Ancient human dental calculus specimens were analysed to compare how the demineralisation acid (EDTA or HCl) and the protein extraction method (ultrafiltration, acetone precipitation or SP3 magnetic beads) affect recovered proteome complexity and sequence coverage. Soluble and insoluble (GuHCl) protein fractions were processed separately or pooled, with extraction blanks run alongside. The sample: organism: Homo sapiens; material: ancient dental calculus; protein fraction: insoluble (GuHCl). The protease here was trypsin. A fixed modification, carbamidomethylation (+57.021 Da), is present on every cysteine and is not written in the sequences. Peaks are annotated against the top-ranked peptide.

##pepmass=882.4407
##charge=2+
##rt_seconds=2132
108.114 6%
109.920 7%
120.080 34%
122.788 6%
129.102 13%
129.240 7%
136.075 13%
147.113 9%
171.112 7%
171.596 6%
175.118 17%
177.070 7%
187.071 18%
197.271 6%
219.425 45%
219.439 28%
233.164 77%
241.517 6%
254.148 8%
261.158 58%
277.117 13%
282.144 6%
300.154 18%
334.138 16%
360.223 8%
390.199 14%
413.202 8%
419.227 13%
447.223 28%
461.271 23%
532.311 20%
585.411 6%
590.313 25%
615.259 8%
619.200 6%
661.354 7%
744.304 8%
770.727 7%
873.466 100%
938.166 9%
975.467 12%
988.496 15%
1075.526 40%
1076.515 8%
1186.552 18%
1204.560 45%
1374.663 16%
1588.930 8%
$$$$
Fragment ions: {"147.113": "y1 +K", "360.223": "y3 +VN", "461.271": "y4 +T", "590.313": "y5 +E", "873.466": "y8 +PSV", "988.496": "y9 +D", "1075.526": "y10 +S", "1204.560": "y11 +E", "1374.663": "y13 +GI", "261.158": "b2 +LF", "390.199": "b3 +E", "447.223": "b4 +G", "129.102": "y1-H2O", "1186.552": "y11-H2O", "233.164": "a2", "419.227": "a4", "171.112": "GI internal", "187.071": "EG internal", "277.117": "FE internal", "282.144": "EGI-H2O internal", "300.154": "EGI internal", "334.138": "FEG internal", "413.202": "PSVE internal", "120.080": "Imm-F"}
ID: LFEGIESDPSVETVNK (prob. 99%)
PTMs: none
Monoisotopic mass: 1762.8625 Da
Bond coverage: 11 of 15
Observed mass: 1762.867 Da
Stretches of unproven order: L1-F2, P9-V11, V14-N15